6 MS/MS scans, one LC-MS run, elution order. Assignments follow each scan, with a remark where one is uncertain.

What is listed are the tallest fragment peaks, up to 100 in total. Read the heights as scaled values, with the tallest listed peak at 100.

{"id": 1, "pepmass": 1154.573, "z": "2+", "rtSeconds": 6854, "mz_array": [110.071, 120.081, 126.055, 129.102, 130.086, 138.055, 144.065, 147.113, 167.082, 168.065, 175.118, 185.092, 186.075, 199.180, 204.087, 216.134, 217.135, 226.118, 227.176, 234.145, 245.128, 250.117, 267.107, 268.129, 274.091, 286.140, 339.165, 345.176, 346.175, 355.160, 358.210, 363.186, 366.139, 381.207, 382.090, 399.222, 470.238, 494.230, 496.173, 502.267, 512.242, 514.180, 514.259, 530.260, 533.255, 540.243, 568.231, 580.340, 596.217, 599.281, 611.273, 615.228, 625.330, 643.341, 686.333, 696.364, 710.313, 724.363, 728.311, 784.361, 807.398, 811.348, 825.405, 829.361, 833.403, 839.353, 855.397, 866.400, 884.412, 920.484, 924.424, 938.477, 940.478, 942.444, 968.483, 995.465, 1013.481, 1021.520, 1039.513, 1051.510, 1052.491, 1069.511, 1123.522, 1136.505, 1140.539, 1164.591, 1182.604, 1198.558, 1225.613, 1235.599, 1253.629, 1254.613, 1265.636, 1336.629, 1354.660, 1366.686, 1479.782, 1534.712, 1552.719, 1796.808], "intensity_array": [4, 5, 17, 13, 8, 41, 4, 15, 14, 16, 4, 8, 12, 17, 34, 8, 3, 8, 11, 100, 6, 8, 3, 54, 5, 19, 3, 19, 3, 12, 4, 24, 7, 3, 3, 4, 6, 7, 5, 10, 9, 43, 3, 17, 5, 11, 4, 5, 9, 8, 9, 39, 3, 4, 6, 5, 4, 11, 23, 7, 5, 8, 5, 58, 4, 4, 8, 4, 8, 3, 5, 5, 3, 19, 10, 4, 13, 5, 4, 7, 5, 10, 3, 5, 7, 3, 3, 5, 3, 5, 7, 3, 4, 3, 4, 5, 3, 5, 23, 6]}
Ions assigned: 147.113 -> y1 +K | 234.145 -> y2 +S | 363.186 -> y3 +E | 514.180 -> y4 +C(+47.98) | 615.228 -> y5 +T | 728.311 -> y6 +L | 829.361 -> y7 +T | 942.444 -> y8 +L | 1013.481 -> y9 +A | 1198.558 -> y11 +GQ | 1552.719 -> y14 +PQE | 227.176 -> b2 +II | 1366.686 -> b13 | 1479.782 -> b14 +L | 129.102 -> y1-H2O | 130.086 -> y1-NH3 | 216.134 -> y2-H2O | 345.176 -> y3-H2O | 496.173 -> y4-H2O | 811.348 -> y7-H2O | 995.465 -> y9-H2O | 1123.522 -> y10-H2O | 1534.712 -> y14-H2O | 199.180 -> a2 | 167.082 -> PS-H2O internal | 185.092 -> PS internal | 217.135 -> PF-CO internal | 226.118 -> PQ internal | 245.128 -> PF internal | 268.129 -> PST-H2O internal | 286.140 -> PST internal | 346.175 -> TPF internal | 355.160 -> PQE internal | 382.090 -> TC(+47.98)E internal | 399.222 -> IPST internal | 470.238 -> PFPQ internal | 530.260 -> PSTPF internal | 540.243 -> PQEGQ internal | 599.281 -> PFPQE internal | 611.273 -> PQEGQA internal | 120.081 -> immonium F
Matches:
- IIPSTPFPQEGQALTLTC(+47.98)ESK 90%
Monoisotopic mass: 2307.1304 Da
Taxon: Mus musculus
Order not fixed by the main ion series: P3-F7, P8-E10, G11-Q12

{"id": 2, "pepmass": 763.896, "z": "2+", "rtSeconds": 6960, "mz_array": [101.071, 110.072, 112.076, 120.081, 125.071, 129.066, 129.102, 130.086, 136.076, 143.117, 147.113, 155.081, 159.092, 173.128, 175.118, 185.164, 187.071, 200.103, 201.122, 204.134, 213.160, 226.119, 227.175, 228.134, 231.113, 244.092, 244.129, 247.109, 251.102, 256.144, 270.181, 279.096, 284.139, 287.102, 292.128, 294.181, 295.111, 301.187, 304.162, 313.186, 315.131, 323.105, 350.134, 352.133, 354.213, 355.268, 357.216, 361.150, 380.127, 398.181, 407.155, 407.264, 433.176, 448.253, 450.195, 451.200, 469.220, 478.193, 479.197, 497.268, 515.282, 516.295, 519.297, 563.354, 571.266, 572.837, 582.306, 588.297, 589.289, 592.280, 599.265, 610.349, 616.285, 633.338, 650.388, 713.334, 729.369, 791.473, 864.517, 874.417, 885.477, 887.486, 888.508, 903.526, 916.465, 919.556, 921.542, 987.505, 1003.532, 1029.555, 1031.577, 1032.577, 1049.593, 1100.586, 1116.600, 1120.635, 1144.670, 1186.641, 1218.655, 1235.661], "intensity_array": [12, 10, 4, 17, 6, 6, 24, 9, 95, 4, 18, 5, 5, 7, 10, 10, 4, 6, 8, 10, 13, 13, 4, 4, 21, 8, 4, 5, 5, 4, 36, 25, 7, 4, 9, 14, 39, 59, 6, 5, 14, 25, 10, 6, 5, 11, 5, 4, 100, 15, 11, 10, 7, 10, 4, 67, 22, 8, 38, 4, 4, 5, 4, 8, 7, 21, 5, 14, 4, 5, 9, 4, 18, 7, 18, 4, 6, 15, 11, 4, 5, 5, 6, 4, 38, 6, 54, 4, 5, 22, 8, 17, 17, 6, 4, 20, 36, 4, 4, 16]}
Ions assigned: 147.113 -> y1 +K | 294.181 -> y2 +F | 407.264 -> y3 +I | 563.354 -> y4 +K(+27.99) | 650.388 -> y5 +S | 864.517 -> y7 +TL | 921.542 -> y8 +G | 1049.593 -> y9 +Q | 1120.635 -> y10 +A | 1235.661 -> y11 +D | 129.066 -> b2 +GA | 292.128 -> b3 +Y | 407.155 -> b4 +D | 478.193 -> b5 +A | 129.102 -> y1-H2O | 130.086 -> y1-NH3 | 903.526 -> y8-H2O | 1031.577 -> y9-H2O | 1032.577 -> y9-NH3 | 516.295 -> y9-H2O^2 | 101.071 -> a2 | 450.195 -> a5 | 315.131 -> DAQ internal | 350.134 -> AYD internal | 357.216 -> LSK(+27.99) internal | 120.081 -> immonium F | 136.076 -> immonium Y
Matches:
- GAYDAQGTLSK(+27.99)IFK 90%
Monoisotopic mass: 1525.7777 Da
Order not fixed by the main ion series: G1-A2, T8-L9

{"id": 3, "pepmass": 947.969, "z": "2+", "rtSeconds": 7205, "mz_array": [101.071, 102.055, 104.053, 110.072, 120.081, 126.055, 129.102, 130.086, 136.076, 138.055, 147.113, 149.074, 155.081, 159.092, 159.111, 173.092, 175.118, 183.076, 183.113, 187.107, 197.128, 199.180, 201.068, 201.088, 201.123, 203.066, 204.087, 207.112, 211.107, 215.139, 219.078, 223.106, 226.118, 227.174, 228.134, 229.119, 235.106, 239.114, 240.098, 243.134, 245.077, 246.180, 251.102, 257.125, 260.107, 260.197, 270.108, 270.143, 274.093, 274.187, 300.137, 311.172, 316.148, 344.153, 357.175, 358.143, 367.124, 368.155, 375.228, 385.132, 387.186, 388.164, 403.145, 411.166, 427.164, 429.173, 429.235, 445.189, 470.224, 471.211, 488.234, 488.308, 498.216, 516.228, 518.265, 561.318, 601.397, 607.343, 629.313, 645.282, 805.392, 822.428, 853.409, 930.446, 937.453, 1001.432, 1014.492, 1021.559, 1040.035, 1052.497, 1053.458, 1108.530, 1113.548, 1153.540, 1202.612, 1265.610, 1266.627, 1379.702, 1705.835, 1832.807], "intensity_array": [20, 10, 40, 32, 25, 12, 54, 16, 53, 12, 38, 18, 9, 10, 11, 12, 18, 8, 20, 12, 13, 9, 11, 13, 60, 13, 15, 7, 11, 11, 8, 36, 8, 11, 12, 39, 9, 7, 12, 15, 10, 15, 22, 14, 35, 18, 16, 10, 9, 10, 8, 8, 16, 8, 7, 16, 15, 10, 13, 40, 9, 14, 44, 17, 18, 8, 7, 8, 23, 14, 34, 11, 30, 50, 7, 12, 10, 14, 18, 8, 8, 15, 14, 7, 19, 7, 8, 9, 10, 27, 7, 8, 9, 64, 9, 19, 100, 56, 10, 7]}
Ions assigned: 147.113 -> y1 +K | 246.180 -> y2 +V | 561.318 -> y5 +S(+27.99)SI | 822.428 -> y7 +NF | 937.453 -> y8 +D | 1052.497 -> y9 +D | 1153.540 -> y10 +T | 1266.627 -> y11 +L | 1379.702 -> y12 +I | 201.088 -> b2 +EA | 403.145 -> b4 +SD | 516.228 -> b5 +I | 629.313 -> b6 +I | 129.102 -> y1-H2O | 130.086 -> y1-NH3 | 183.076 -> b2-H2O | 270.108 -> b3-H2O | 385.132 -> b4-H2O | 498.216 -> b5-H2O | 102.055 -> a1 | 173.092 -> a2 | 488.234 -> a5 | 316.148 -> SDI internal | 387.186 -> ASDI internal | 429.235 -> SDII internal | 445.189 -> LTDD internal | 120.081 -> immonium F
Matches:
- EASDIILTDDNFS(+27.99)SIVK 45%
- EASDIILTDDNFSS(+27.99)IVK 40%
These differ only in where the modification sits.
Taxon: Mus musculus

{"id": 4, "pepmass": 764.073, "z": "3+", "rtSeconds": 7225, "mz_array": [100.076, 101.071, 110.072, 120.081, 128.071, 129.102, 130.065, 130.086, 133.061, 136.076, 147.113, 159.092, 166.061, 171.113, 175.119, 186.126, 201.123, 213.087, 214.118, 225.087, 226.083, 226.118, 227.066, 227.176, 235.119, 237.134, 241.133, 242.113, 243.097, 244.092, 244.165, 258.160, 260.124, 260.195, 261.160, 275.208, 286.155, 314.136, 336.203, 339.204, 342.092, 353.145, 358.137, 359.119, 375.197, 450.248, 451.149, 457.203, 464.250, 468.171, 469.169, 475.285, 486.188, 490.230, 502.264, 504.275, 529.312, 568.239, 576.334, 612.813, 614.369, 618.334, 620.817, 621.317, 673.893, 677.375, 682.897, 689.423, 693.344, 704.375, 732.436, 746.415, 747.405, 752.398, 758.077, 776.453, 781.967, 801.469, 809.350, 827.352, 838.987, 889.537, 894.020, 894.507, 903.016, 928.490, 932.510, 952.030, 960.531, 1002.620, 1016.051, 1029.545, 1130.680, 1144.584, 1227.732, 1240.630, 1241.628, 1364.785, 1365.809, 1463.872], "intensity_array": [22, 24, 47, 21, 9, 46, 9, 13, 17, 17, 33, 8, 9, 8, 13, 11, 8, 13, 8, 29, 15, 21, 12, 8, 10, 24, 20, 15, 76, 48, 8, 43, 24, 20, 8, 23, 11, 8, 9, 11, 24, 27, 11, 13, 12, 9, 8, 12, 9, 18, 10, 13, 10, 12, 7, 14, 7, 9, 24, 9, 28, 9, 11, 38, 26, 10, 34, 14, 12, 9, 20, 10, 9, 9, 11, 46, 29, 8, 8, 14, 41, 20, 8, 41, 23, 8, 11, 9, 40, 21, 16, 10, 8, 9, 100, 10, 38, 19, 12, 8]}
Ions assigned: 147.113 -> y1 +K | 260.195 -> y2 +L | 475.285 -> y4 +SQ | 576.334 -> y5 +T | 689.423 -> y6 +L | 776.453 -> y7 +S | 889.537 -> y8 +L | 1002.620 -> y9 +L | 1130.680 -> y10 +Q | 1227.732 -> y11 +P | 614.369 -> y11^2 | 1364.785 -> y12 +H | 682.897 -> y12^2 | 1463.872 -> y13 +V | 732.436 -> y13^2 | 781.967 -> y14^2 +V | 838.987 -> y15^2 +N | 903.016 -> y16^2 +Q | 960.531 -> y17^2 +D | 128.071 -> b1 +(+27.99)-V | 243.097 -> b2 +D | 486.188 -> b4 +QD | 827.352 -> b7 +QNV | 129.102 -> y1-H2O | 130.086 -> y1-NH3 | 673.893 -> y12-H2O^2 | 894.020 -> y16-H2O^2 | 894.507 -> y16-NH3^2 | 952.030 -> y17-NH3^2 | 1016.051 -> y18-NH3^2 | 225.087 -> b2-H2O | 353.145 -> b3-H2O | 468.171 -> b4-H2O | 809.350 -> b7-H2O | 100.076 -> a1 | 758.077 -> p-H2O^3 | 201.123 -> LS internal | 214.118 -> NV internal | 226.118 -> PQ internal | 227.176 -> LL internal | 235.119 -> HP internal | 237.134 -> VH internal | 244.092 -> DQ internal | 336.203 -> VVH internal | 339.204 -> PQL internal | 358.137 -> DQN internal | 359.119 -> DQD internal | 450.248 -> NVVH internal | 457.203 -> DQNV internal | 101.071 -> immonium Q | 110.072 -> immonium H
Matches:
- (+27.99)-VDQDQNVVHPQLLSLTSQLK 60%

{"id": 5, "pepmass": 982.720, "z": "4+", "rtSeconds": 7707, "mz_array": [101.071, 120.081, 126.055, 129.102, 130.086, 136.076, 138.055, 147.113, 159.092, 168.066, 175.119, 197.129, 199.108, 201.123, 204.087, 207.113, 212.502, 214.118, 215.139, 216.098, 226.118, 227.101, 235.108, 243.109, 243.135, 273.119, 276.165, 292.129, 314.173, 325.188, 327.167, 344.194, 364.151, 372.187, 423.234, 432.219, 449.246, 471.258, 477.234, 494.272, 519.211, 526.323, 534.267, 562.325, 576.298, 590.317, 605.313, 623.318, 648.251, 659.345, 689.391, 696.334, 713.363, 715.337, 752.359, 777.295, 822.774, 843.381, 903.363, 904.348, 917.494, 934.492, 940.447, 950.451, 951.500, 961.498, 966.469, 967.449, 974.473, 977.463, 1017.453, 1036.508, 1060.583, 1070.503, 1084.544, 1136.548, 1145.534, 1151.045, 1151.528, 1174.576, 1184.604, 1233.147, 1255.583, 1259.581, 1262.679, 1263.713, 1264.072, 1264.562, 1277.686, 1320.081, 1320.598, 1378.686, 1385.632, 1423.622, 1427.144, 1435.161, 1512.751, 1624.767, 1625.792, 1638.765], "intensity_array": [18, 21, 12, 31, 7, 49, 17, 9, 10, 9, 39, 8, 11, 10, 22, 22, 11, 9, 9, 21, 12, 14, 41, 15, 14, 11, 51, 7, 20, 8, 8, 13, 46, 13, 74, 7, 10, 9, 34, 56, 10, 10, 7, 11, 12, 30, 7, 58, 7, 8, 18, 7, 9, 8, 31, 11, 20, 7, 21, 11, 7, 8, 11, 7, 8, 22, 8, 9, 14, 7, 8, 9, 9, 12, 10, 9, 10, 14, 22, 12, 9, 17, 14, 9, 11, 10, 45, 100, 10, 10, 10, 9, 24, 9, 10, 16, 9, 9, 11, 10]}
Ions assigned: 175.119 -> y1 +R | 276.165 -> y2 +T | 423.234 -> y3 +F | 494.272 -> y4 +A | 623.318 -> y5 +E | 752.359 -> y6 +E | 903.363 -> y7 +C(+47.98) | 1259.581 -> y10 +DKI | 940.447 -> y15^2 | 1264.072 -> y20^2 | 1255.583 -> y32^3 | 235.108 -> b2 +YA | 364.151 -> b3 +E | 477.234 -> b4 +L | 590.317 -> b5 +L | 689.391 -> b6 +V | 961.498 -> b9 +SQG | 1060.583 -> b10 +V | 1145.534 -> b29^3 | 605.313 -> y5-H2O | 207.113 -> a2 | 562.325 -> a5 | 199.108 -> PE-CO internal | 201.123 -> IS internal | 214.118 -> VN internal | 215.139 -> EL-CO internal | 216.098 -> SQ internal | 226.118 -> QP internal | 227.101 -> PE internal | 243.109 -> NQ internal | 243.135 -> EL internal | 273.119 -> SQG internal | 314.173 -> AEL internal | 372.187 -> VSQG internal | 519.211 -> PEYE internal | 648.251 -> PEYEE internal | 777.295 -> PEYEEE internal | 101.071 -> immonium Q | 120.081 -> immonium F | 136.076 -> immonium Y
Matches:
- YAELLVSQGVVNQPEYEEEISKYDKIC(+47.98)EEAFTR 90%
Monoisotopic mass: 3926.8408 Da
Taxon: Mus musculus
Order not fixed by the main ion series: S7-G9, V11-Q13, P14-E18, E19-Y23, D24-I26

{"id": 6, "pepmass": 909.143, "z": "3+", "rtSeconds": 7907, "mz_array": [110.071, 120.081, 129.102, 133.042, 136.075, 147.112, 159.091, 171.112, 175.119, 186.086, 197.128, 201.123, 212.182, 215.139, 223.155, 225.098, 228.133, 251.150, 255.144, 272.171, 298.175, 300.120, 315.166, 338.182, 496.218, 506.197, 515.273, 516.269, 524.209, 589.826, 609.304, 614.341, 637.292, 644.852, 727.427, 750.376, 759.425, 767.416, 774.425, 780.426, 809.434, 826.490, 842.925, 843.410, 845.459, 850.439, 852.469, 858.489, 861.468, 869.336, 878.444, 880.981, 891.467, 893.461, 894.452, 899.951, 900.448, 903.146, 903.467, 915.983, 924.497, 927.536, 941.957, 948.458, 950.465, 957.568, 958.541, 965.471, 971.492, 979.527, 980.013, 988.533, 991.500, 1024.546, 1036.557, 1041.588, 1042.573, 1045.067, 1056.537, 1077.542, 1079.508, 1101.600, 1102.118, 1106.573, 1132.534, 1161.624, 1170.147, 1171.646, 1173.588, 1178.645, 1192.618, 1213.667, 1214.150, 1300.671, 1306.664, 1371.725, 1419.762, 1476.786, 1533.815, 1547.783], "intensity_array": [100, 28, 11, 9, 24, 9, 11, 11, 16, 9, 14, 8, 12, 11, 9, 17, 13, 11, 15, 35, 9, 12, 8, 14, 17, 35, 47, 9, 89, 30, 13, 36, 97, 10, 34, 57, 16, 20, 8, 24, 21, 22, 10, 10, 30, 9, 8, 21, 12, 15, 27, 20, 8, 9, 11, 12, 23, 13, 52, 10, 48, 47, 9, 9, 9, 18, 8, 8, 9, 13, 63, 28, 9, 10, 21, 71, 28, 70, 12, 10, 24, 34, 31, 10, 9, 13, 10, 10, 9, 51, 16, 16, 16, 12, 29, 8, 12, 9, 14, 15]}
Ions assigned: 175.119 -> y1 +R | 272.171 -> y2 +P | 515.273 -> y4 +GW | 614.341 -> y5 +V | 727.427 -> y6 +L | 826.490 -> y7 +V | 927.536 -> y8 +T | 1041.588 -> y9 +N | 1178.645 -> y10 +H | 589.826 -> y10^2 | 1419.762 -> y12 +LQ | 1476.786 -> y13 +G | 1533.815 -> y14 +G | 767.416 -> y14^2 | 852.469 -> y16^2 +GL | 880.981 -> y17^2 +G | 924.497 -> y18^2 +S | 988.533 -> y19^2 +Q | 1045.067 -> y20^2 +I | 1101.600 -> y21^2 +L | 1170.147 -> y22^2 +H | 1213.667 -> y23^2 +S | 861.468 -> y25^3 +GV | 300.120 -> b3 +(+27.99)-DGV | 524.209 -> b5 +SH | 637.292 -> b6 +L | 750.376 -> b7 +I | 878.444 -> b8 +Q | 965.471 -> b9 +S | 1079.508 -> b11 +GG | 1192.618 -> b12 +L | 1306.664 -> b14 +GG | 1547.783 -> b16 +LQ | 842.925 -> b17^2 +H | 899.951 -> b18^2 +N | 950.465 -> b19^2 +T | 1056.537 -> b21^2 +VL | 255.144 -> y2-NH3 | 1024.546 -> y9-NH3 | 1161.624 -> y10-NH3 | 644.852 -> y11-H2O^2 | 915.983 -> y18-NH3^2 | 979.527 -> y19-H2O^2 | 980.013 -> y19-NH3^2 | 1036.557 -> y20-NH3^2 | 506.197 -> b5-H2O | 948.458 -> b9-NH3 | 941.957 -> b19-NH3^2 | 991.500 -> b20-NH3^2 | 496.218 -> a5 | 609.304 -> a6 | 850.439 -> a8 | 903.146 -> p-H2O^3 | 903.467 -> p-NH3^3 | 171.112 -> GL internal | 201.123 -> TV internal | 223.155 -> HL-CO internal | 225.098 -> SH internal | 228.133 -> GGL internal | 251.150 -> HL internal | 315.166 -> NTV internal | 338.182 -> SHL internal | 110.071 -> immonium H | 159.091 -> immonium W | 900.448 -> b18^2 13C
Matches:
- (+27.99)-DGVSHLIQSGGLGGLQHNTVLVGWPR 80%

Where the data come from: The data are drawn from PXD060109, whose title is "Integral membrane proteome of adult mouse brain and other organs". The origin of the sample is Mus musculus. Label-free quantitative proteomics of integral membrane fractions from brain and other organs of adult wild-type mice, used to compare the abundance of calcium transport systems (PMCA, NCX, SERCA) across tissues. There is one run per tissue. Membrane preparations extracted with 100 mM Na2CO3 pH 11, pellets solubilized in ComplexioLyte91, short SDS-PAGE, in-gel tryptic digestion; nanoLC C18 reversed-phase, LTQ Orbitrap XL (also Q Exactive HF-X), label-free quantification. The sample: genotype: wild type; material: forebrain; extract: integral membrane fraction (carbonate-extracted); time: adult. Proteins were subjected to digestion with trypsin.